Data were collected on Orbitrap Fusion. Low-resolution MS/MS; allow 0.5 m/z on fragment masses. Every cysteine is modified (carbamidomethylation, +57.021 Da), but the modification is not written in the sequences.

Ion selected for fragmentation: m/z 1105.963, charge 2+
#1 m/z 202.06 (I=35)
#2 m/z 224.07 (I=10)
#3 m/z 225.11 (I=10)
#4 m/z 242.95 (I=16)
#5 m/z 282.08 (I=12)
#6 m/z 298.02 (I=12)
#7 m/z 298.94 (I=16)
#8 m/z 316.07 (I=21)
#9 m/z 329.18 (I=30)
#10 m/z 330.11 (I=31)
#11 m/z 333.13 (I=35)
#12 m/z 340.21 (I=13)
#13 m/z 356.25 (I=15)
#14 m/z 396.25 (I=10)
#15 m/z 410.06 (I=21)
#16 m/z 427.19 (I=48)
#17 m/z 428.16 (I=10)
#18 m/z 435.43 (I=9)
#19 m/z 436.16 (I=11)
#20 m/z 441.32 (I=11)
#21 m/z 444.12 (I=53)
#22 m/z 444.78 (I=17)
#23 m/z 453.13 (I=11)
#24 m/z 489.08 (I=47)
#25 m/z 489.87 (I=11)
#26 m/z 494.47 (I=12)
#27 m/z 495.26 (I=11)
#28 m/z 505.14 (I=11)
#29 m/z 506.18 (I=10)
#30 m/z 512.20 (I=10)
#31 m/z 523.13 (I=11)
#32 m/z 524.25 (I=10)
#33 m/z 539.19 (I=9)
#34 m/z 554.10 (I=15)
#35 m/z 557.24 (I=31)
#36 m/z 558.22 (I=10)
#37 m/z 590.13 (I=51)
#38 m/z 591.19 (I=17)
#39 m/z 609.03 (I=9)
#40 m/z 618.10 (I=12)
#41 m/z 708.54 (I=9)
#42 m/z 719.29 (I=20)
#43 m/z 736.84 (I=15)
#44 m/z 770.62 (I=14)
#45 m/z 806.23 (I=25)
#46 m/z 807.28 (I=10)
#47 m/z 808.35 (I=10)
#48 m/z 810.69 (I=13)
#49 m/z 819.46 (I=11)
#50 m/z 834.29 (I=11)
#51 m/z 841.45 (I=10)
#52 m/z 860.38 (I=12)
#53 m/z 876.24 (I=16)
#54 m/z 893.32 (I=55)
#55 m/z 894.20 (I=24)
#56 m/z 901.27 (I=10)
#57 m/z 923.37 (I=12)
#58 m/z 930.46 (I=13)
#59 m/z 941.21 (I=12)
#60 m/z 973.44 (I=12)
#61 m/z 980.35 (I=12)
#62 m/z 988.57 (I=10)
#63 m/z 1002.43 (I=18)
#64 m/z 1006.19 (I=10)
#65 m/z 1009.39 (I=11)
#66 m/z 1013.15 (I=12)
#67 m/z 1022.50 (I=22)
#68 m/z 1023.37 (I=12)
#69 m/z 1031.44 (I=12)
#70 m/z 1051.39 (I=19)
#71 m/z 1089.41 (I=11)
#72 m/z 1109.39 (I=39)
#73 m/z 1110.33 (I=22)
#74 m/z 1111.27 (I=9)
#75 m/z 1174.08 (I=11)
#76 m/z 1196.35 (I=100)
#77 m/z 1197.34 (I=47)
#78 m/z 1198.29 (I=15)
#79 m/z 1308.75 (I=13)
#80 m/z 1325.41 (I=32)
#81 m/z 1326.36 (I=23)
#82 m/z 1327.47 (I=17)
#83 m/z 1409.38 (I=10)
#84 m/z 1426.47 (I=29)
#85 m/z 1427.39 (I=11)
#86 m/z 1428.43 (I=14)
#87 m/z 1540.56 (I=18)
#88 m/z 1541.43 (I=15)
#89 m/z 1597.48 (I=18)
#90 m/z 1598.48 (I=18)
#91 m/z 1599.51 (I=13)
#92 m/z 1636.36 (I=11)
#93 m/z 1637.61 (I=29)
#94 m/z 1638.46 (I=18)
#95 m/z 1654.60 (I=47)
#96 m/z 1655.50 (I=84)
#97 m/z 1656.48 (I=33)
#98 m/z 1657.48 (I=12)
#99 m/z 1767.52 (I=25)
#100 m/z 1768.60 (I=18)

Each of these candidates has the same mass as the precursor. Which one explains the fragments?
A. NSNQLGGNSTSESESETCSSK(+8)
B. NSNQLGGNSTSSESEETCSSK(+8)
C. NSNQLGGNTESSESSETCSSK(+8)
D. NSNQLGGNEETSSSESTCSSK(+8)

NSNQLGGNTESSESSETCSSK(+8), listed as C. Compare the matched b and y ions: 17 for A, 15 for B, 20 for C and 16 for D.

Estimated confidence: 0.99
Peak assignments: 202.06 b2 | 224.07 y2-H2O | 225.11 y2-NH3 | 298.02 b3-H2O | 298.94 b3-NH3 | 316.07 b3 | 329.18 y3 | 427.19 b4-NH3 | 428.16 b4-NH3 isotope | 444.12 b4 | 489.08 y4 | 539.19 b5-H2O | 557.24 b5 | 558.22 b5 isotope | 590.13 y5 | 591.19 y5 isotope | 719.29 y6 | 806.23 y7 | 807.28 y7 isotope | 893.32 y8 | 894.20 y8 isotope | 1022.50 y9 | 1023.37 y9 isotope | 1109.39 y10 | 1110.33 y10 isotope | 1196.35 y11 | 1197.34 y11 isotope | 1325.41 y12 | 1326.36 y12 isotope | 1426.47 y13 | 1427.39 y13 isotope | 1540.56 y14 | 1541.43 y14 isotope | 1597.48 y15 | 1598.48 y15 isotope | 1637.61 y16-NH3 | 1638.46 y16-NH3 isotope | 1654.60 y16